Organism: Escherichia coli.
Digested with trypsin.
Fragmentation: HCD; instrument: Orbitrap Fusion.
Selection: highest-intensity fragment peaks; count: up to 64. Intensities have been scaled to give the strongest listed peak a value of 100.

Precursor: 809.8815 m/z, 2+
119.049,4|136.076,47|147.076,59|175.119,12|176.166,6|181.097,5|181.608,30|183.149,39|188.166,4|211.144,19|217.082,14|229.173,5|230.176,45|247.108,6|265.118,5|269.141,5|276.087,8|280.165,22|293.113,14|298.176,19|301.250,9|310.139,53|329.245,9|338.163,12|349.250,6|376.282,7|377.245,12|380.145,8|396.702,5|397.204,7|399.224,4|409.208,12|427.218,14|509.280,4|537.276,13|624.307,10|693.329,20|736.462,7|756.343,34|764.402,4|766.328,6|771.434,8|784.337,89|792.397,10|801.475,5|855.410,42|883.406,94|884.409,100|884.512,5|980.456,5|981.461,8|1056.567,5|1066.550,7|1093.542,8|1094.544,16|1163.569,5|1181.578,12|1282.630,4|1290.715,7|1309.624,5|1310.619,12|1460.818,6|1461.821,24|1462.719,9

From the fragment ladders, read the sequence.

From precursor m/z 809.8815 and charge 2+, the neutral mass comes to 1617.748 Da.

b ions, from the N-terminus, starting at a proton (1.007):
b1 377.245: +376.238 = F with the terminal +229.16
b2 537.276: +160.031 = C(+57.02)
b3 624.307: +87.031 = S
b4 784.337: +160.030 = C(+57.02)
b5 883.406: +99.069 = V
b6 980.456: +97.050 = P
b7 1093.542: +113.086 = L/I
b9 1309.624: +216.082 = possibly D + T, or E + S (order not shown)
Remaining mass between the last b ion and MH+ - H2O: 291.12 = possibly Q + Y (order not shown)

From these steps alone: (+229.16)-FC(+57.02)SC(+57.02)VPL<216.082><291.12>. Read L as L or I.

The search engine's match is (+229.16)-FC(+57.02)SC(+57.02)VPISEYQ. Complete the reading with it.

216.082 = SE (calculated 216.075)
291.12 = YQ (calculated 291.122)
Peptide mass: 1617.737 Da (calculated).

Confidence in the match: near certain, 99%
Marked peaks:
| m/z | ion |
|---|---|
| 136.076 | Imm-Y |
| 147.076 | y1 |
| 280.165 | internal-PIS-H2O |
| 293.113 | y2-NH3 |
| 298.176 | internal-PIS |
| 310.139 | y2 |
| 349.250 | a1 |
| 377.245 | b1 |
| 380.145 | internal-SEY |
| 427.218 | internal-PISE |
| 509.280 | a2 |
| 537.276 | b2 |
| 624.307 | b3 |
| 756.343 | a4 |
| 766.328 | b4-H2O |
| 784.337 | b4 |
| 855.410 | a5 |
| 883.406 | b5 |
| 884.409 | b5 M+1 |
| 980.456 | b6 |
| 1093.542 | b7 |
| 1309.624 | b9 |